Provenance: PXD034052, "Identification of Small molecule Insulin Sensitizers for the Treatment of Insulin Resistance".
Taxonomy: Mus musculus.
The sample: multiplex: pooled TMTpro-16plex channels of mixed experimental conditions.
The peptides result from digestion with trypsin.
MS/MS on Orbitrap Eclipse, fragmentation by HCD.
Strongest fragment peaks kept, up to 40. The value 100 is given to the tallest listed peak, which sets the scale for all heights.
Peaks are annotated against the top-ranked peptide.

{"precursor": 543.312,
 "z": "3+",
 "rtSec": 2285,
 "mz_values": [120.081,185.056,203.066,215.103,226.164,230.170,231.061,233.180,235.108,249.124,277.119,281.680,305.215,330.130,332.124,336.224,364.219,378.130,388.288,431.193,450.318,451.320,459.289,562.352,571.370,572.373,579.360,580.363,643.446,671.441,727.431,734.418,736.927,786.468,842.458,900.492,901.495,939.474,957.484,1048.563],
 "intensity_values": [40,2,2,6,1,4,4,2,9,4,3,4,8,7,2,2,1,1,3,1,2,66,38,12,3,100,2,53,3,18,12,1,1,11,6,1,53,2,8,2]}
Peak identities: 451.320 y1 +K[TMTpro], 226.164 y1++, 580.363 y2 +E, 727.431 y3 +F, 364.219 y3++, 842.458 y4 +D, 957.484 y5 +D, 459.289 b2 +[TMTpro]-PG, 572.373 b3 +L, 671.441 b4 +V, 786.468 b5 +D, 901.495 b6 +D, 1048.563 b7 +F, 562.352 y2-H2O, 281.680 y2-H2O++, 939.474 y5-H2O, 643.446 a4, 203.066 int DD-CO, 215.103 int VD, 231.061 int DD, 249.124 int FE-CO, 277.119 int FE, 330.130 int VDD, 378.130 int DDF, 120.081 immonium F, 305.215 intact tag
Leading candidate: [TMTpro]-PGLVDDFEK[TMTpro]
Reliability: very strong, 99%
Calculated monoisotopic mass: 1626.9114 Da; Explained intensity: 93%; Bonds covered: 7 of 8; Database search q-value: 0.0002